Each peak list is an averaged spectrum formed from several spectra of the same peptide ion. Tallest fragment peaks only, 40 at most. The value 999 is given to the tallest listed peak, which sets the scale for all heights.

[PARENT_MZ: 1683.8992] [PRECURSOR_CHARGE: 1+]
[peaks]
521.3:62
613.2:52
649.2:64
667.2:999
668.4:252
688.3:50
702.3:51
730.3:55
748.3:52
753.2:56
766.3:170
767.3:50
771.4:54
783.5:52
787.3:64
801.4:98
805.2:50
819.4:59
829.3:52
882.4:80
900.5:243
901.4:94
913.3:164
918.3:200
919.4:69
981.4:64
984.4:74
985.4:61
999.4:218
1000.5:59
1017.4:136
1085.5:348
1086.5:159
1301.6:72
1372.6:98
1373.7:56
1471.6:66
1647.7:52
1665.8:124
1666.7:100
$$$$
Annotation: 667.2: y5, 766.3: y6 +V, 913.3: y7 +F, 984.4: y8 +A, 1085.5: y9 +T, 1301.6: y11 +TD, 1471.6: y13 +VA, 918.3: b9, 1017.4: b10 +V, 753.2: b8-18, 900.5: b9-18, 999.4: b10-18, 1372.6: y12 or b13-18, 1665.8: precursor-18, 767.3: y6 M+1, 901.4: b9-18 M+1, 919.4: b9 M+1, 1000.5: b10-18 M+1
Candidates, best first:
  LVVATDTAFVPFEFK (confidence 99%)
Mods: none
Calculated mass: 1682.8920 Da
Intensity explained: 66%
Backbone bonds with an ion: 7 of 14
Protein match: Glutamine-binding periplasmic protein (glnH, P0AEQ3)
Location: 27-41
Taxon: Escherichia coli
Order not shown by the fragments: L1-V2, V3-A4, T5-D6, P11-K15

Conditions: Sample from Escherichia coli. Fragmentation: CID. Expect fragment mass errors of up to 0.5 m/z.